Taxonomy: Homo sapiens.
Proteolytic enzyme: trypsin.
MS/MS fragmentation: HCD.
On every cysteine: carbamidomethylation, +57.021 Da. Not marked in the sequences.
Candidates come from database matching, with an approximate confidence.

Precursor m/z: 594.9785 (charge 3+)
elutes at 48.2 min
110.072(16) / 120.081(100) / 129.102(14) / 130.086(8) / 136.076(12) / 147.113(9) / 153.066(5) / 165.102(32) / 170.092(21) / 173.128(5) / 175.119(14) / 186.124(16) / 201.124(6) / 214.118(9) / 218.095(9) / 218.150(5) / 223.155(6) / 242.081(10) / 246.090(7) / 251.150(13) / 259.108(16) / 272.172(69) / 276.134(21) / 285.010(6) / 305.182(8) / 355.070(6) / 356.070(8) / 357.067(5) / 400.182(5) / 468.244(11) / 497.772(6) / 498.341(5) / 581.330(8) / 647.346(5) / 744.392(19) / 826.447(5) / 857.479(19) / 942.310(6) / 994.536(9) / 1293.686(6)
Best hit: FQNVADLHLYLYSAK selected as M+1 [probable, 90%]
Modifications: none
Molecular formula: C84H124N20O23
Calculated monoisotopic mass: 1780.9148 Da
Explained intensity: 62%
From protein: Glycine--tRNA ligase (GARS1, P41250)
Location: 365-379
Protein's organism: Homo sapiens
Measured neutral mass: 1781.914 Da (M+1 peak)
Order not shown by the fragments: F1-Q2, N3-V4, A5-L7
Annotation:
* 147.113 = y1
* 218.150 = y2
* 305.182 = y3
* 468.244 = y4
* 581.330 = y5
* 744.392 = y6
* 857.479 = y7
* 994.536 = y8
* 497.772 = y8++
* 1293.686 = y11
* 647.346 = y11++
* 276.134 = b2
* 129.102 = y1-H2O
* 130.086 = y1-NH3
* 201.124 = y2-NH3
* 259.108 = b2-NH3
* 186.124 = int NV-CO
* 214.118 = int NV
* 223.155 = int LH-CO
* 251.150 = int LH
* 400.182 = int NVAD
* 110.072 = imm. H
* 120.081 = imm. F
* 136.076 = imm. Y